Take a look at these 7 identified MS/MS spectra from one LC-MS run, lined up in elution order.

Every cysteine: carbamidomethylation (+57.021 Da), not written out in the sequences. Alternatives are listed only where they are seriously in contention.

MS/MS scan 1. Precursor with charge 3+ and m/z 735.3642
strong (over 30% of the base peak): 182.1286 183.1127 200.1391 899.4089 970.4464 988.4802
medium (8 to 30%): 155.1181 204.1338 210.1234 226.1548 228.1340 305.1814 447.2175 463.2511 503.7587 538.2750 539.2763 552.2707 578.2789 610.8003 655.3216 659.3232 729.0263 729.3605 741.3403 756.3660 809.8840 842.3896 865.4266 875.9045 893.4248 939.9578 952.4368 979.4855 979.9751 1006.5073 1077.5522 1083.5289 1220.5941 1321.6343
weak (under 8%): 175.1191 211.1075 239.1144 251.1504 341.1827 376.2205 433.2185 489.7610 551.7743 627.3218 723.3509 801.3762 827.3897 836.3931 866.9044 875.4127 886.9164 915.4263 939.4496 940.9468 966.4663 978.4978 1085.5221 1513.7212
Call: QVPKDQWTHIAGTYDSATGK picked at isotope +1 [99%]
What each peak is: y2 (204.13), y3 (305.18), y4 (376.22), y5 (463.25), y6 (578.28), y7 (741.34), y8 (842.39), y9 (899.41), y10 (970.45), y11 (1083.53), y12 (1220.59), y12++ (610.80), y13 (1321.63), y16++ (875.90), y17++ (939.96), y18++ (988.48), y18+++ (659.32), b2 (228.13), y10-H2O (952.44), y15-NH3++ (809.88), y16-H2O++ (866.90), y18-NH3++ (979.98), b2-H2O (210.12), b2-NH3 (211.11), b7-NH3 (865.43), b7-NH3++ (433.22), b8-NH3 (966.47), b9-H2O++ (551.77), b9-NH3++ (552.27), b17-H2O++ (940.95), a2 (200.14), prec-H2O+++ (729.03), prec-NH3+++ (729.36), internal PK (226.15), internal TH (239.11), internal HI (251.15), internal PKD (341.18), internal WTHI (538.28), internal PKDQW (655.32), internal PKDQWT (756.37), internal WTHI isotope (539.28)

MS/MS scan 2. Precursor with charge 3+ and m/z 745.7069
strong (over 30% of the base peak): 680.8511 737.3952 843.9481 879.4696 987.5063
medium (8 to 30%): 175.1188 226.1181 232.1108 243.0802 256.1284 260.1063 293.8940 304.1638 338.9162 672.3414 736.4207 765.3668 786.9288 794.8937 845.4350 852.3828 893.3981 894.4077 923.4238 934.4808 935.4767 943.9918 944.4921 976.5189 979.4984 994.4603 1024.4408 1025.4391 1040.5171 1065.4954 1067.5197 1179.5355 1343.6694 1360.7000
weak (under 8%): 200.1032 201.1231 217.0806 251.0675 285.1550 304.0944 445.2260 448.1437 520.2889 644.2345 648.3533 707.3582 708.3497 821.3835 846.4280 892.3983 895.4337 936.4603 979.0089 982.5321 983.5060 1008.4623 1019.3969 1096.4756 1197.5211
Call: VCSEANVIPSSTNPTRPFTR picked at isotope +2 [99%]
What each peak is: y1 (175.12), y4 (520.29), y12 (1360.70), y12++ (680.85), y13++ (737.40), y14++ (786.93), y15++ (843.95), y16++ (879.47), y17++ (943.99), y18++ (987.51), y19++ (1067.52), b2 (260.11), y12-NH3 (1343.67), y12-NH3++ (672.34), y17-NH3++ (935.48), b6-NH3 (644.23), a2 (232.11), internal SE (217.08), internal ANV (285.16), y17++ isotope (944.49)

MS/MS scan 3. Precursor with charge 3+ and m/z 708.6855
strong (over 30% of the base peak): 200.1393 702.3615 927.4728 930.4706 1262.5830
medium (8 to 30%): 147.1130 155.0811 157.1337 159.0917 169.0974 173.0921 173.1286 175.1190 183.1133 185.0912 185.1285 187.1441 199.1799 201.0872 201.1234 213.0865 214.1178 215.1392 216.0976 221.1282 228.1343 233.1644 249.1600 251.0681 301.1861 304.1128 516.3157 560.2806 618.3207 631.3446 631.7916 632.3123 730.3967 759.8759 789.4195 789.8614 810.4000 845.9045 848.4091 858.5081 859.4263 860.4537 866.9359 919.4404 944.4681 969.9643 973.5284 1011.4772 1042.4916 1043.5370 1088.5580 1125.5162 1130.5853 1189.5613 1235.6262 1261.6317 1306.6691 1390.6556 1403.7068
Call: LATFIDTVHNYSETLNER picked at isotope +1 [90%]
What each peak is: y1 (175.12), y7 (848.41), y8 (1011.48), y9 (1125.52), y10 (1262.58), y10++ (631.79), y14++ (845.90), y15++ (919.44), y16++ (969.96), b2 (185.13), a2 (157.13)

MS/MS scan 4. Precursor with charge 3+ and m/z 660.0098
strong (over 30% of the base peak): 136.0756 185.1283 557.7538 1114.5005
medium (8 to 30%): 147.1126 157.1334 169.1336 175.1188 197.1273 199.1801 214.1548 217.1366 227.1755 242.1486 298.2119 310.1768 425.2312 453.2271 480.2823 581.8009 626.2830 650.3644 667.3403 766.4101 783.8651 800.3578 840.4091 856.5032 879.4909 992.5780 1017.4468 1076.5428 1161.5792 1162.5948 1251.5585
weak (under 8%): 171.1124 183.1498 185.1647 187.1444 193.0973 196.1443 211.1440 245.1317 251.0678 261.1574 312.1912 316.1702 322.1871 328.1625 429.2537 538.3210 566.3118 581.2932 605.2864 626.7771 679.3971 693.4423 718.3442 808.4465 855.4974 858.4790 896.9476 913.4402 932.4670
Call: LALLMALHPPAEDEETAR picked at isotope +1 [99%]
What each peak is: y1 (175.12), y5 (605.29), y9 (1017.45), y10 (1114.50), y10++ (557.75), y11 (1251.56), y11++ (626.28), y13++ (718.34), y14++ (783.87), y15++ (840.41), y16++ (896.95), y17++ (932.47), b2 (185.13), b3 (298.21), a2 (157.13), internal LL-CO (199.18), internal LM-CO (217.14), internal LL (227.18), internal LM (245.13), internal LMA (316.17), internal ALH (322.19), internal ALLM (429.25), internal MALH (453.23)

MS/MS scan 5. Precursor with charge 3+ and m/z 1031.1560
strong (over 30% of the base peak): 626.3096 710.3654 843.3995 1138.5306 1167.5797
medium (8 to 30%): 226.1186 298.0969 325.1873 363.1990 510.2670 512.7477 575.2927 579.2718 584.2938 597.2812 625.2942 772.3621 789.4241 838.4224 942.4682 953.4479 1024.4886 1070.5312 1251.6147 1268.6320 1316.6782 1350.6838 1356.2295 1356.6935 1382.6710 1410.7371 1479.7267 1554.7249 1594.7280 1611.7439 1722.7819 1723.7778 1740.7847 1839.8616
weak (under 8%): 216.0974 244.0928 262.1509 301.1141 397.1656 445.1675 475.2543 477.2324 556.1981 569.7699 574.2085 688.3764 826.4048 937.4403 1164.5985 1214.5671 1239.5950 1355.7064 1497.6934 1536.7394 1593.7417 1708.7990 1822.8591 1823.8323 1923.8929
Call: HCVSLIQDANLVEGGDNTPQVAFDFTSR picked at isotope +1 [99%]
What each peak is: y2 (262.15), y3 (363.20), y4 (510.27), y5 (625.29), y6 (772.36), y7 (843.40), y8 (942.47), y9 (1070.53), y10 (1167.58), y10++ (584.29), y11 (1268.63), y12 (1382.67), y13 (1497.69), y14 (1554.72), y15 (1611.74), y16 (1740.78), y17 (1839.86), b2 (298.10), b3 (397.17), b5 (597.28), b6 (710.37), b7 (838.42), b8 (953.45), b8++ (477.23), b9 (1024.49), b9++ (512.75), b10 (1138.53), b10++ (569.77), b11 (1251.61), b11++ (626.31), b12 (1350.68), b13 (1479.73), b14 (1536.74), b16 (1708.80), b18 (1923.89), y10-H2O++ (575.29), y16-H2O (1722.78), b5-H2O (579.27), internal NT (216.10), internal PQ (226.12), internal QD (244.09), internal DAN (301.11), internal PQV (325.19), y16-H2O isotope (1723.78)

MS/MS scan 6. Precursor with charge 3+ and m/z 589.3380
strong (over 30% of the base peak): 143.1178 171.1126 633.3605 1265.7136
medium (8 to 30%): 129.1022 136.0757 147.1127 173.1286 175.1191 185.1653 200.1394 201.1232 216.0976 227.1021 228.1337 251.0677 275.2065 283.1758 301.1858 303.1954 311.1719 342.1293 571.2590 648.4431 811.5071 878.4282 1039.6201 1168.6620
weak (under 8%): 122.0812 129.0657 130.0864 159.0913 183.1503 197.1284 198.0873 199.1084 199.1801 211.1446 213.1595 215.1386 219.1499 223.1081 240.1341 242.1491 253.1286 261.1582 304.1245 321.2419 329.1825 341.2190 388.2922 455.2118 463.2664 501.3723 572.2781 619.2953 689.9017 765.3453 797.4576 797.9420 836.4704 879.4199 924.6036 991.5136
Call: GLAGSLPEDLYFLIKK picked at isotope +2 [99%]
What each peak is: y1 (147.11), y2 (275.21), y3 (388.29), y4 (501.37), y5 (648.44), y6 (811.51), y8 (1039.62), y9 (1168.66), y10 (1265.71), y10++ (633.36), y11++ (689.90), b2 (171.11), b3 (242.15), y1-H2O (129.10), y1-NH3 (130.09), a2 (143.12), internal AG (129.07), internal SL-CO (173.13), internal LP-CO (183.15), internal AGS-H2O (198.09), internal PE-CO (199.11), internal SL (201.12), internal LP (211.14), internal AGS (216.10), internal PE (227.10), internal FL (261.16), internal LAGS (329.18), internal PED (342.13), internal LPED (455.21), internal PEDLYF (765.35), imm(Y) (136.08)

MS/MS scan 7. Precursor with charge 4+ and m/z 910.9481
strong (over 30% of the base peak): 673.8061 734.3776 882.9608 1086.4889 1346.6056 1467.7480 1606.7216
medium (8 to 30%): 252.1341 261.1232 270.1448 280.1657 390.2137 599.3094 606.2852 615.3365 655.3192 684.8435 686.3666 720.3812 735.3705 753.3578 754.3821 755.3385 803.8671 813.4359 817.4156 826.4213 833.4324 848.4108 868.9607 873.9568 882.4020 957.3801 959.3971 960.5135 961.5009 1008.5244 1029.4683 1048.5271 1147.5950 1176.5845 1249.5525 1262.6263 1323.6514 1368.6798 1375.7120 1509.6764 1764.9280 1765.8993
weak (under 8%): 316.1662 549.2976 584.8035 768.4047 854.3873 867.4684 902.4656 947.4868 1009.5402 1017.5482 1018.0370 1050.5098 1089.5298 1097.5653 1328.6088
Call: KDDEILVFHAAEVPSLPATPYPYGFEFTDGWK picked at isotope +1 [99%]
What each peak is: y3 (390.21), y5 (606.29), y6 (753.36), y7 (882.40), y8 (1029.47), y9 (1086.49), y10 (1249.55), y11 (1346.61), y11++ (673.81), y12 (1509.68), y12++ (755.34), y13 (1606.72), y13++ (803.87), y14++ (854.39), b7 (813.44), b9 (1097.57), b10++ (584.80), b12 (1368.68), b12++ (684.84), b13 (1467.75), b13++ (734.38), b15++ (826.42), b16 (1764.93), b16++ (882.96), b21++ (1147.60), y2-NH3 (316.17), b15-H2O++ (817.42), b16-H2O++ (873.96), b19-H2O++ (1008.52), internal PAT-H2O (252.13), internal PY (261.12), internal PAT (270.14)

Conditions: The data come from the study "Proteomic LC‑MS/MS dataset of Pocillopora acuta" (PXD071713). Sample origin: Pocillopora acuta. The sample: material: whole larvae (pool of 10); time: stage 4 settler. The protease here was trypsin. How were the spectra acquired? On Q Exactive HF, using HCD.